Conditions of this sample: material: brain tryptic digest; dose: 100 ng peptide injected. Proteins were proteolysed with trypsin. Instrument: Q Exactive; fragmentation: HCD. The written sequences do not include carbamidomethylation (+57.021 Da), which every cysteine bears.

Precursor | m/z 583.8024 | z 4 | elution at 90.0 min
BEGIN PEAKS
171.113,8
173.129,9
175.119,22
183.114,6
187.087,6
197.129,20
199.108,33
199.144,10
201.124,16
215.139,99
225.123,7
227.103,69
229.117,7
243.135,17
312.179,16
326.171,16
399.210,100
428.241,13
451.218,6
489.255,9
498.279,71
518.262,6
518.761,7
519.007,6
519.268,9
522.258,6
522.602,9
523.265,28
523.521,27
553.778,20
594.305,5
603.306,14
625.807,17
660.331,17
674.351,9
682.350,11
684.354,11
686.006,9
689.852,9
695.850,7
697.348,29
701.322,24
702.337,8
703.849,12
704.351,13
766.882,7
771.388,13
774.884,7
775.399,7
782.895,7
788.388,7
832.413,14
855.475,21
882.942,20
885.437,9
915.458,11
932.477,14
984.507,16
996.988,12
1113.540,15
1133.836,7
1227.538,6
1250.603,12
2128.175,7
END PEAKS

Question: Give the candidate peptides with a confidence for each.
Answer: {"ELPEVTNSVLHEVNSWVSHR": 0.99}

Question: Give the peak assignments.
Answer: 173.129 [VT-CO internal], 175.119 [y1], 183.114 [VT-H2O internal], 199.108 [PE-CO internal], 201.124 [VT internal], 215.139 [a2], 225.123 [b2-H2O], 227.103 [PE internal], 229.117 [EV internal], 243.135 [b2], 312.179 [y2], 326.171 [PEV internal], 399.210 [y3], 451.218 [b4-H2O], 498.279 [y4], 523.265 [y18++++], 523.521 [y18++++ isotope], 625.807 [y10++], 682.350 [y11++], 684.354 [y5], 697.348 [y18+++], 766.882 [y13-NH3++], 771.388 [y6], 775.399 [y13++], 832.413 [y14++], 882.942 [y15++], 885.437 [y7], 932.477 [y16++], 984.507 [y8], 996.988 [y17++], 1113.540 [y9], 1250.603 [y10]